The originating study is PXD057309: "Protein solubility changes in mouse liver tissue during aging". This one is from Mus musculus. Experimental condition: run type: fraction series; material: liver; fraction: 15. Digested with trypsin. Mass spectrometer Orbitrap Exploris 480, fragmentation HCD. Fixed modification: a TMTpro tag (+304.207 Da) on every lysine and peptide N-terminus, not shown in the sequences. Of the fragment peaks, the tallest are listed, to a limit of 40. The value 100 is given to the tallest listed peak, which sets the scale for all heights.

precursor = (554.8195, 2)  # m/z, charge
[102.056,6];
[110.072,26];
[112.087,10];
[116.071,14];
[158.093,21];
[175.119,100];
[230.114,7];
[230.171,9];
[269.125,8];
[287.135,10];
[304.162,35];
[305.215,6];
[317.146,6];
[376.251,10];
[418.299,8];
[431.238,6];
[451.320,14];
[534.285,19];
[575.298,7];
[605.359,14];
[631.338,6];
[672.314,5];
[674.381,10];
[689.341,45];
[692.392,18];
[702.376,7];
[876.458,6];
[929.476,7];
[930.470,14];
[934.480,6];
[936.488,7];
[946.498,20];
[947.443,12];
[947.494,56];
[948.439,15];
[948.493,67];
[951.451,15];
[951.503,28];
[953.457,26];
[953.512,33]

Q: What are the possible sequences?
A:
1. ATQSIER (0.99)

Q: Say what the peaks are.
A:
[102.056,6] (immonium E);
[110.072,26] (?);
[112.087,10] (immonium R-NH3);
[116.071,14] (?);
[158.093,21] (y1-NH3);
[175.119,100] (y1);
[230.114,7] (?);
[230.171,9] (?);
[269.125,8] (?);
[287.135,10] (y2-NH3);
[304.162,35] (y2);
[305.215,6] (cleaved tag);
[317.146,6] (internal TQS);
[376.251,10] (b1);
[418.299,8] (?);
[431.238,6] (?);
[451.320,14] (?);
[534.285,19] (?);
[575.298,7] (?);
[605.359,14] (b3);
[631.338,6] (?);
[672.314,5] (?);
[674.381,10] (b4-H2O);
[689.341,45] (?);
[692.392,18] (b4);
[702.376,7] (?);
[876.458,6] (?);
[929.476,7] (?);
[930.470,14] (?);
[934.480,6] (?);
[936.488,7] (?);
[946.498,20] (?);
[947.443,12] (?);
[947.494,56] (?);
[948.439,15] (?);
[948.493,67] (?);
[951.451,15] (?);
[951.503,28] (?);
[953.457,26] (?);
[953.512,33] (?)

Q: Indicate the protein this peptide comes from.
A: Vesicle transport through interaction with t-SNAREs homolog 1B (Vti1b, O88384), residues 142 to 148.

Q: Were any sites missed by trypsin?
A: Zero.

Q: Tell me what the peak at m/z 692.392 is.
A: It is b4 at m/z 692.392: the first 4 residues (ATQS), charge 1+.